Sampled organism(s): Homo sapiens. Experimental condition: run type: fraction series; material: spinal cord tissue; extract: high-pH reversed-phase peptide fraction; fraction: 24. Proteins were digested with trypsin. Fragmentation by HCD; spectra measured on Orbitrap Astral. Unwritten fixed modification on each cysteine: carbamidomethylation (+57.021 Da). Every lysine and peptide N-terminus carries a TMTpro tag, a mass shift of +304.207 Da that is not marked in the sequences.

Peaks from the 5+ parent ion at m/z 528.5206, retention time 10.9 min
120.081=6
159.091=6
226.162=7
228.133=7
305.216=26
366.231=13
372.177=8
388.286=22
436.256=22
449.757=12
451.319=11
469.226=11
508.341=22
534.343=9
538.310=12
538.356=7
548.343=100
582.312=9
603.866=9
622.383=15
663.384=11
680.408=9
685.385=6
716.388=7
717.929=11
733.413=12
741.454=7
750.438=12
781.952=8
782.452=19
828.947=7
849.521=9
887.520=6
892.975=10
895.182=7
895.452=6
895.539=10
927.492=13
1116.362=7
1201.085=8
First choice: MLNKPIEEIIVQNGK [99%]
Elemental formula: C100[13C]21H207N23[15N]6O32S
Monoisotopic mass: 2637.5709 Da
Error: -1.6 ppm
Matched intensity: 62%
Bonds covered: 10 of 14
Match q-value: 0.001
Protein match: Rab GDP dissociation inhibitor beta (GDI2, P50395)
Residues: 250-264
Taxon: Homo sapiens
Observed mass: 2637.567 Da
Fragment matches:
451.32 y1 +K
226.16 y1++
508.34 y2 +G
622.38 y3 +N
750.44 y4 +Q
849.52 y5 +V
436.26 b1 +M
663.38 b3 +LN
548.34 b4++ +K
717.93 b7++ +PIE
782.45 b8++ +E
895.54 b10++ +II
733.41 y4-NH3
228.13 int LN
372.18 int IEE
469.23 int PIEE
582.31 int PIEEI
305.22 whole tag